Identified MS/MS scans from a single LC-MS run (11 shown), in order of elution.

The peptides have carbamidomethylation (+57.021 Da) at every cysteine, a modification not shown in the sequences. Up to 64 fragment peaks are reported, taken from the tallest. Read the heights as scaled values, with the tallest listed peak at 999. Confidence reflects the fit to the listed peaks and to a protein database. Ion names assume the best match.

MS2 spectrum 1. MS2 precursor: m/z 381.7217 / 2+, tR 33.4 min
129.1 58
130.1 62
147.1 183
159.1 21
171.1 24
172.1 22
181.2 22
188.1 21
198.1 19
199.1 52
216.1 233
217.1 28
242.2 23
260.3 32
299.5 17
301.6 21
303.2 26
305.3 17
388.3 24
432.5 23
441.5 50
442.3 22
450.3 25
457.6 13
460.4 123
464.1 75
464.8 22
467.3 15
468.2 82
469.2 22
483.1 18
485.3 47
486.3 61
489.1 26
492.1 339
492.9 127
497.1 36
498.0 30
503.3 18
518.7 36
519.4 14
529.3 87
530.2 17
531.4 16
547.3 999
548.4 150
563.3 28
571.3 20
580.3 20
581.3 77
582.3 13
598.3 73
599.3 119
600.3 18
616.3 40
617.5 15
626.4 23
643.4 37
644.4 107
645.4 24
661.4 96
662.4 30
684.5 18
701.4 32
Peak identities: y1 (147.1) | y2 (260.3) | y4 (460.4) | y5 (547.3) | y6 (661.4) | b2 (216.1) | b3 (303.2) | b6 (616.3) | y1-H2O (129.1) | y1-NH3 (130.1) | y2-H2O (242.2) | y4-H2O (442.3) | y5-H2O (529.3) | y6-H2O (643.4) | y6-NH3 (644.4) | b2-NH3 (199.1) | b5-H2O (485.3) | b5-NH3 (486.3) | b6-H2O (598.3) | b6-NH3 (599.3) | a2 (188.1) | y5-H2O iso1 (530.2) | y5 iso1 (548.4) | b6-NH3 iso1 (600.3) | b6 iso1 (617.5) | y6-NH3 iso1 (645.4) | y6 iso1 (662.4)
Proposed peptide: TNSSIIK (95%)
Modified residues: none
Monoisotopic mass: 761.4283 Da
Share of listed intensity explained: 66%

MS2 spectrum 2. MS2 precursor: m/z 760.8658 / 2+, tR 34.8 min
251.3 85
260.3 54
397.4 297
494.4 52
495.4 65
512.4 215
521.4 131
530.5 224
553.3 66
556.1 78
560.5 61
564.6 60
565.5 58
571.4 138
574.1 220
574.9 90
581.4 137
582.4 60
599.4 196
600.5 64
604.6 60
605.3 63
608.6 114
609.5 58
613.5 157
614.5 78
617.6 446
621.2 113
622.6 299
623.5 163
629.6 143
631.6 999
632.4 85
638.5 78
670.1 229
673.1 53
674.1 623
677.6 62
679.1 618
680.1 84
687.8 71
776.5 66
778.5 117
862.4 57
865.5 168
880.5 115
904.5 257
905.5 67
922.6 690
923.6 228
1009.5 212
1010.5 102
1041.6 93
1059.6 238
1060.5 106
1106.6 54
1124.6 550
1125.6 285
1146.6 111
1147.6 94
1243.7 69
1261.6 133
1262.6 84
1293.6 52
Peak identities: y2 (260.3) | y3 (397.4) | y4 (512.4) | y6 (778.5) | y7 (865.5) | y8 (922.6) | y9 (1059.6) | y9^2 (530.5) | y10 (1146.6) | y10^2 (574.1) | y11 (1293.6) | b5 (599.4) | b8 (880.5) | b9 (1009.5) | b10 (1124.6) | b11 (1261.6) | b11^2 (631.6) | y4-H2O (494.4) | y4-NH3 (495.4) | y8-H2O (904.5) | y9-H2O (1041.6) | y9-H2O^2 (521.4) | b5-H2O (581.4) | b8-H2O (862.4) | b10-H2O (1106.6) | b11-H2O (1243.7) | b12-H2O^2 (679.1) | a5 (571.4) | b5 iso1 (600.5) | y8 iso1 (923.6) | b9 iso1 (1010.5) | y9 iso1 (1060.5) | b10 iso1 (1125.6) | y10 iso1 (1147.6) | b11 iso1 (1262.6)
Proposed peptide: LNFSHGSHEDHLK (99%)
Modified residues: none
Monoisotopic mass: 1519.7168 Da
Share of listed intensity explained: 66%

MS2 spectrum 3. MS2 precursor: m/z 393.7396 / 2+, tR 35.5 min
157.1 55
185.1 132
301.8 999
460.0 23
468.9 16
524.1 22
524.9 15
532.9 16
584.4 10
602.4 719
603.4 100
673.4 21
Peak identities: y6 (602.4) | y6^2 (301.8) | y7 (673.4) | b2 (185.1) | y6-H2O (584.4) | a2 (157.1) | y6 iso1 (603.4)
Proposed peptide: IAPTVSAK (90%)
Modified residues: none
Monoisotopic mass: 785.4647 Da
Share of listed intensity explained: 96%

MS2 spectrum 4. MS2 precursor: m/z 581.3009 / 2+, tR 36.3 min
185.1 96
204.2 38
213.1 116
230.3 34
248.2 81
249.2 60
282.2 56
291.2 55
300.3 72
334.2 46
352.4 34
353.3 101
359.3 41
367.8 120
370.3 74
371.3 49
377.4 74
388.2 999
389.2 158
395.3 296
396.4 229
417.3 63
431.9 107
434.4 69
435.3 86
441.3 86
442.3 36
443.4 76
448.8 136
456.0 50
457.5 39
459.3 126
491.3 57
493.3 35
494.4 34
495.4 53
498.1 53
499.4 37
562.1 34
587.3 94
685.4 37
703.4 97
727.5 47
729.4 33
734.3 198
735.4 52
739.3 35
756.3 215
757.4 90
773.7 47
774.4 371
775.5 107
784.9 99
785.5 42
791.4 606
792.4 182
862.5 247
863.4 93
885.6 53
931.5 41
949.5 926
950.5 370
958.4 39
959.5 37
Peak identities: y2 (204.2) | y3 (291.2) | y4 (388.2) | y5 (459.3) | y6 (587.3) | y7 (734.3) | y7^2 (367.8) | y8 (791.4) | y9 (862.5) | y9^2 (431.9) | y10 (949.5) | b2 (213.1) | b3 (300.3) | b7 (703.4) | b8 (774.4) | b10 (958.4) | y4-H2O (370.3) | y5-H2O (441.3) | y10-H2O (931.5) | b3-H2O (282.2) | b4-H2O (353.3) | b7-H2O (685.4) | b8-H2O (756.3) | a2 (185.1) | y4 iso1 (389.2) | y7 iso1 (735.4) | b8 iso1 (775.5) | y8 iso1 (792.4) | y9 iso1 (863.4) | y10 iso1 (950.5)
Proposed peptide: VLSAGM[Oxidation]QAPSGK (99%)
Modified residues: oxidation on M6
Monoisotopic mass: 1160.5860 Da
Share of listed intensity explained: 72%

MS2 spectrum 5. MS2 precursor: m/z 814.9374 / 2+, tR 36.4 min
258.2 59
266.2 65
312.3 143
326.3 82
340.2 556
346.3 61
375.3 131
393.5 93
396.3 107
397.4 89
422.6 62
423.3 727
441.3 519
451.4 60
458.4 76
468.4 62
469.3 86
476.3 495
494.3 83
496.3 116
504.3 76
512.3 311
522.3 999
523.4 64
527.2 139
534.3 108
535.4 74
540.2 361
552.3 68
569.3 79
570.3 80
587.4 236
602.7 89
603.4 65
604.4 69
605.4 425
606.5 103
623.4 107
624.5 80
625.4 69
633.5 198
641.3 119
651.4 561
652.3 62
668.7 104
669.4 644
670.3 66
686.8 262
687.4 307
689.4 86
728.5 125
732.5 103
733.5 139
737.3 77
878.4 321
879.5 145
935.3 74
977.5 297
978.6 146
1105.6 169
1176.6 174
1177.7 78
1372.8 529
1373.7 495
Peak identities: y7^2 (396.3) | y8 (878.4) | y9 (977.5) | y10 (1105.6) | y11 (1176.6) | y13 (1372.8) | y13^2 (686.8) | b7-H2O (733.5) | a3 (326.3) | a5 (496.3) | y8 iso1 (879.5) | y9 iso1 (978.6) | y11 iso1 (1177.7) | y13 iso1 (1373.7)
Proposed peptide: KQPVAQVSSEQNSVK (90%)
Modified residues: none
Monoisotopic mass: 1627.8529 Da
Share of listed intensity explained: 24%

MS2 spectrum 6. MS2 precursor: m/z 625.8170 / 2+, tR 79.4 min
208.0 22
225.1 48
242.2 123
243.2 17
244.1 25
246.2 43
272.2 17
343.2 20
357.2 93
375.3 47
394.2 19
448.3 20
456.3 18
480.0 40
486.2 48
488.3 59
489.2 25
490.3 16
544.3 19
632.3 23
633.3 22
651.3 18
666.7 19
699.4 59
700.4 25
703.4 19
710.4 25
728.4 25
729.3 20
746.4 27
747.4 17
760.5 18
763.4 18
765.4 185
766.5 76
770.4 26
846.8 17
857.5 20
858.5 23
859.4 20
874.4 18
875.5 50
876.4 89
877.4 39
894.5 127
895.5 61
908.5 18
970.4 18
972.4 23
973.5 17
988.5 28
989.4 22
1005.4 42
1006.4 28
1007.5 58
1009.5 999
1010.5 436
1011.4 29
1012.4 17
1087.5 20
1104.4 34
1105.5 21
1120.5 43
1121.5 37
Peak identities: y2 (246.2) | y3 (375.3) | y4 (488.3) | y6 (765.4) | y7 (894.5) | y8 (1009.5) | b2 (242.2) | b3 (357.2) | b4 (486.2) | b6 (763.4) | b7 (876.4) | b8 (1005.4) | b9 (1104.4) | y9-NH3 (1120.5) | b2-NH3 (225.1) | b5-NH3 (632.3) | b6-NH3 (746.4) | b7-H2O (858.5) | b8-NH3 (988.5) | y4 iso1 (489.2) | y6 iso1 (766.5) | y7 iso1 (895.5) | b8-NH3 iso1 (989.4) | b8 iso1 (1006.4) | y8 iso1 (1010.5) | b9 iso1 (1105.5) | y9-NH3 iso1 (1121.5)
Proposed peptide: LQDEYNLEVK (99%)
Modified residues: none
Monoisotopic mass: 1249.6190 Da
Share of listed intensity explained: 76%

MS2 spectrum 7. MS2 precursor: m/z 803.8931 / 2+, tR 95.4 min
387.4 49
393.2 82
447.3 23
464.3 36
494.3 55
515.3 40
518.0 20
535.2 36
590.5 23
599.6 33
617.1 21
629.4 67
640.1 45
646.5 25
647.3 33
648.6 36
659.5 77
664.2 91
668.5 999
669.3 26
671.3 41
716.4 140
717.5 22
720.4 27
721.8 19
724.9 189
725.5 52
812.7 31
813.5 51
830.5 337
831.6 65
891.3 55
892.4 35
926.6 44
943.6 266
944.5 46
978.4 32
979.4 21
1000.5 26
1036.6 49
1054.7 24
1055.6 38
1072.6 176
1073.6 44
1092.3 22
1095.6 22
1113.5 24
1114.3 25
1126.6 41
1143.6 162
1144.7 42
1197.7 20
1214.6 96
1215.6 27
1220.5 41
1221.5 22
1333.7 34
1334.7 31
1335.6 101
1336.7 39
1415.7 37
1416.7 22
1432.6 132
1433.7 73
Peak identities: y3 (387.4) | y4 (515.3) | y5 (629.4) | y6 (716.4) | y7 (830.5) | y8 (943.6) | y9 (1072.6) | y10 (1143.6) | y11 (1214.6) | b3 (393.2) | b4 (464.3) | b5 (535.2) | b6 (664.2) | b8 (891.3) | b9 (978.4) | b11 (1220.5) | b12 (1333.7) | b13 (1432.6) | y7-NH3 (813.5) | y8-NH3 (926.6) | y9-NH3 (1055.6) | y10-NH3 (1126.6) | y11-NH3 (1197.7) | b4-NH3 (447.3) | b6-NH3 (647.3) | b13-NH3 (1415.7) | y6 iso1 (717.5) | y7 iso1 (831.6) | b8 iso1 (892.4) | y8 iso1 (944.5) | b9 iso1 (979.4) | y9 iso1 (1073.6) | y10 iso1 (1144.7) | y11 iso1 (1215.6) | b11 iso1 (1221.5) | b12 iso1 (1334.7) | b13-NH3 iso1 (1416.7) | b13 iso1 (1433.7)
Proposed peptide: NDYAAELNSNQLVR (99%)
Modified residues: none
Monoisotopic mass: 1605.7747 Da
Share of listed intensity explained: 56%

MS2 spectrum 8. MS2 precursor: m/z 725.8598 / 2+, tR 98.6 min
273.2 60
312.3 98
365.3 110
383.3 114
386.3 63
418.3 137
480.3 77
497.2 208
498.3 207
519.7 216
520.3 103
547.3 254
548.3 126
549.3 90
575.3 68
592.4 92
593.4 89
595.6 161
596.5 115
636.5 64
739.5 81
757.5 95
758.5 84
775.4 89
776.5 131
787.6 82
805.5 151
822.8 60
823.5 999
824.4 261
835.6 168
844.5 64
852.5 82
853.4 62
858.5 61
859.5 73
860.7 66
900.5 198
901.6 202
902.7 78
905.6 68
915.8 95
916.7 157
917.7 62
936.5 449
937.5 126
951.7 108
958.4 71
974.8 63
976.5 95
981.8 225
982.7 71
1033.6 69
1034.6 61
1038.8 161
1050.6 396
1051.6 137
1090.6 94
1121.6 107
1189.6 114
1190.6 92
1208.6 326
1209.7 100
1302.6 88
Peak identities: y4 (418.3) | y5 (547.3) | y7 (823.5) | y8 (936.5) | y9 (1050.6) | y10 (1121.6) | y11 (1208.6) | b7 (757.5) | y7-H2O (805.5) | b3-H2O (312.3) | b4-H2O (383.3) | b5-H2O (497.2) | b7-H2O (739.5) | y7 iso1 (824.4) | y8 iso1 (937.5) | y9 iso1 (1051.6) | y11 iso1 (1209.7)
Proposed peptide: ELSANLEFEEAAK (99%)
Modified residues: none
Monoisotopic mass: 1449.6987 Da
Share of listed intensity explained: 46%

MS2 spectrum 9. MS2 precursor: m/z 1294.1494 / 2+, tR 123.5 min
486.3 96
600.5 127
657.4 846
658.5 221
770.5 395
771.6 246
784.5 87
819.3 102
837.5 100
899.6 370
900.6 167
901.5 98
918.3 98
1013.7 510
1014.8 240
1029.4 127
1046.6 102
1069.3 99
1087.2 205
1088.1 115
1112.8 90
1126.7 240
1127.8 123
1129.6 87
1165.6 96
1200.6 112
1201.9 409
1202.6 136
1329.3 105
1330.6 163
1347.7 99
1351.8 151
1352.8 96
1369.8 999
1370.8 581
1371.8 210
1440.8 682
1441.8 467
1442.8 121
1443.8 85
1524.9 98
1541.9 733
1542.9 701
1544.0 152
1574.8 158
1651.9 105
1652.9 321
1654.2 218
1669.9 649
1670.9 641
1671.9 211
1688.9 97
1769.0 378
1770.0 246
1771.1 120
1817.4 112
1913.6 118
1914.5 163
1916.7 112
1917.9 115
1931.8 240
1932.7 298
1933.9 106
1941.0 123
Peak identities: y4 (486.3) | y5 (600.5) | y6 (657.4) | y7 (770.5) | y8 (899.6) | y9 (1013.7) | y10 (1126.7) | y13 (1369.8) | y14 (1440.8) | y15 (1541.9) | y16 (1669.9) | y17 (1769.0) | y21^2 (1087.2) | y23^2 (1201.9) | b8 (819.3) | b9 (918.3) | b10 (1046.6) | b13 (1347.7) | b16 (1574.8) | b17 (1688.9) | y11-H2O (1165.6) | y13-H2O (1351.8) | y15-NH3 (1524.9) | y16-H2O (1651.9) | y16-NH3 (1652.9) | b10-NH3 (1029.4) | b11-H2O (1129.6) | b12-H2O (1200.6) | b13-NH3 (1330.6) | y6 iso1 (658.5) | y7 iso1 (771.6) | y8 iso1 (900.6) | y9 iso1 (1014.8) | y10 iso1 (1127.8) | y13 iso1 (1370.8) | y14 iso1 (1441.8) | y15 iso1 (1542.9) | y16 iso1 (1670.9) | y17 iso1 (1770.0)
Proposed peptide: NANDGISM[Oxidation]VQTAEGGLNEIGNIVVR (99%)
Modified residues: oxidation on M8
Monoisotopic mass: 2586.2708 Da
Share of listed intensity explained: 78%

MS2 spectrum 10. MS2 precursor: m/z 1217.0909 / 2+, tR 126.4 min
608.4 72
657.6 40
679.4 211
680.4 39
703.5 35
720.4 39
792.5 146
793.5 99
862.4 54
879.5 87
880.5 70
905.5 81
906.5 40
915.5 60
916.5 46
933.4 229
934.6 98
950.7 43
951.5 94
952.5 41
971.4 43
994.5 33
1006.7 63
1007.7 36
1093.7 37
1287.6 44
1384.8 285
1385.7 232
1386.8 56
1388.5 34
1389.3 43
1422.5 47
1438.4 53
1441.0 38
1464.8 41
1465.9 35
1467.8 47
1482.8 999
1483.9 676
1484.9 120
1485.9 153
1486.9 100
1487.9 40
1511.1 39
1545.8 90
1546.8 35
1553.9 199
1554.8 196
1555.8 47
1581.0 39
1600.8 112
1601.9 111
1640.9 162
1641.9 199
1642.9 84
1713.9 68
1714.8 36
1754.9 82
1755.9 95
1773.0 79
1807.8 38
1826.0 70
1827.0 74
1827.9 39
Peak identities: y6 (608.4) | y7 (679.4) | y8 (792.5) | y9 (905.5) | y10 (1006.7) | y13 (1385.7) | y14 (1482.8) | y15 (1553.9) | y16 (1640.9) | y18^2 (950.7) | b8 (880.5) | b9 (951.5) | b15 (1641.9) | b16 (1754.9) | b17 (1826.0) | y14-H2O (1464.8) | b8-H2O (862.4) | b9-H2O (933.4) | y7 iso1 (680.4) | y9 iso1 (906.5) | b9 iso1 (952.5) | y10 iso1 (1007.7) | y13 iso1 (1386.8) | y14 iso1 (1483.9) | y15 iso1 (1554.8) | b15 iso1 (1642.9) | b16 iso1 (1755.9) | b17 iso1 (1827.0)
Proposed peptide: GFDLTQMSAPSEYTLIASGTSTR (90%)
Modified residues: none
Monoisotopic mass: 2432.1530 Da
Share of listed intensity explained: 65%

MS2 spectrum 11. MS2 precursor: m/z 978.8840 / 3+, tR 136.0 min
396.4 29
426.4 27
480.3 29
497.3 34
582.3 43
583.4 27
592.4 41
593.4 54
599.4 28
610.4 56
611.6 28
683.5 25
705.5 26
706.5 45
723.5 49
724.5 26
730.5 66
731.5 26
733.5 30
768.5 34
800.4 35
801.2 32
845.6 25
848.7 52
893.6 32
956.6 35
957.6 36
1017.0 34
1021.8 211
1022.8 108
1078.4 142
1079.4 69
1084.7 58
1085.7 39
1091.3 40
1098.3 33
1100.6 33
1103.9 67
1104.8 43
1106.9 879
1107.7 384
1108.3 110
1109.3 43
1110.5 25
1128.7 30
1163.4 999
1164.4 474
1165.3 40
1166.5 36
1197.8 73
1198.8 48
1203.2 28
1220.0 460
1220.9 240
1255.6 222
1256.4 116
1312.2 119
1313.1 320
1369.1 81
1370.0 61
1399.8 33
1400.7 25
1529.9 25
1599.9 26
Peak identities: y6 (730.5) | y8 (956.6) | y9 (1084.7) | y10 (1197.8) | y10^2 (599.4) | y12 (1399.8) | y14 (1599.9) | y14^2 (800.4) | y18^2 (1021.8) | y19^2 (1078.4) | y20^2 (1106.9) | y21^2 (1163.4) | y22^2 (1220.0) | y23^2 (1255.6) | y24^2 (1312.2) | y25^2 (1369.1) | b4 (426.4) | b5 (497.3) | b6 (610.4) | b7 (723.5) | b9 (893.6) | b15^2 (768.5) | b5-NH3 (480.3) | b6-H2O (592.4) | b6-NH3 (593.4) | b7-H2O (705.5) | b7-NH3 (706.5) | b6 iso1 (611.6) | b7 iso1 (724.5) | y6 iso1 (731.5) | y9 iso1 (1085.7) | y10 iso1 (1198.8) | y12 iso1 (1400.7)
Proposed peptide: TPLNAIIGITDILAESDLKPEQSQLVR (99%)
Modified residues: none
Monoisotopic mass: 2933.6074 Da
Share of listed intensity explained: 61%

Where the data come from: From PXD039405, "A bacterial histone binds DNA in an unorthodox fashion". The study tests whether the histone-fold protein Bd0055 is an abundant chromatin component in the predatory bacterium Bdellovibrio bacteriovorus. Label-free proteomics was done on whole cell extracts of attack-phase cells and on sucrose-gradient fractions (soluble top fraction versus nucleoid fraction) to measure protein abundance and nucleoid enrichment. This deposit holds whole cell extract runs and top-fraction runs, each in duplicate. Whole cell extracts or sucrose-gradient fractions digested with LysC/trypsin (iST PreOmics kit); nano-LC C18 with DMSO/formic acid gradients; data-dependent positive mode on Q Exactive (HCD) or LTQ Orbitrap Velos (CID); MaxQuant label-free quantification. Sample conditions: organism: Bdellovibrio bacteriovorus; material: cells; extract: sucrose gradient top fraction (soluble cytosolic proteins); method: LTQ Orbitrap Velos, CID, 120 min stepped gradient. Protease for the digest: trypsin. The fragments were produced by CID. Expect fragment mass errors of up to 0.5 m/z.